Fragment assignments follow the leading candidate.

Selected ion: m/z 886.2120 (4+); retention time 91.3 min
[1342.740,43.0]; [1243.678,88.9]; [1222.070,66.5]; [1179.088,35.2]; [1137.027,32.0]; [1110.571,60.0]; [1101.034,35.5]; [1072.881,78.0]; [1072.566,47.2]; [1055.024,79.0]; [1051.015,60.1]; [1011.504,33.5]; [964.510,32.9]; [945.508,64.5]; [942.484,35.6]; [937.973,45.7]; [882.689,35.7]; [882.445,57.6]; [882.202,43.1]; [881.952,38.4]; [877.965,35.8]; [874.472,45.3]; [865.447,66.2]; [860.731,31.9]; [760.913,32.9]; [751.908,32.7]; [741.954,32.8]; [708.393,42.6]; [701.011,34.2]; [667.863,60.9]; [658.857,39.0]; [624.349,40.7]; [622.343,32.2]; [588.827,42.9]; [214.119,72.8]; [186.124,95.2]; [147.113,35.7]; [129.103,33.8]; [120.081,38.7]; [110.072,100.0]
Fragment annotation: 147.113 y1 +K, 874.472 y7, 945.508 y8 +A, 1243.678 y11 +GIQ, 1342.740 y12 +V, 937.973 y17++, 1011.504 y18++ +F, 1055.024 y19++ +S, 214.119 b2 +NV, 588.827 b11++, 624.349 b12++ +A, 667.863 b13++ +S, 760.913 b15++ +VS, 942.484 b18++ +FTD, 1051.015 b20++ +NC, 701.011 b20+++, 129.103 y1-H2O, 658.857 b13-H2O++, 708.393 b14-H2O++, 751.908 b15-H2O++, 186.124 a2, 881.952 parent-NH3++++, 110.072 H immonium, 120.081 F immonium, 882.202 parent-NH3++++ M+1
ID: NVLHSARLLGDASVSFTDNCVVGIQANTERINK [99%]
PTMs: none | Bonds covered: 14 of 32 | Measured neutral mass: 3540.819 Da

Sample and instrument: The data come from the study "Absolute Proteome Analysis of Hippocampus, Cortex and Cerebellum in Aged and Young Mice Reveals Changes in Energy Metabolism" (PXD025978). This one is from Mus musculus. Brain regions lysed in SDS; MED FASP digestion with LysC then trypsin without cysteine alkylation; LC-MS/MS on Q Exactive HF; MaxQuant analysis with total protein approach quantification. Protein cleavage by trypsin. Setup: Q Exactive HF, HCD.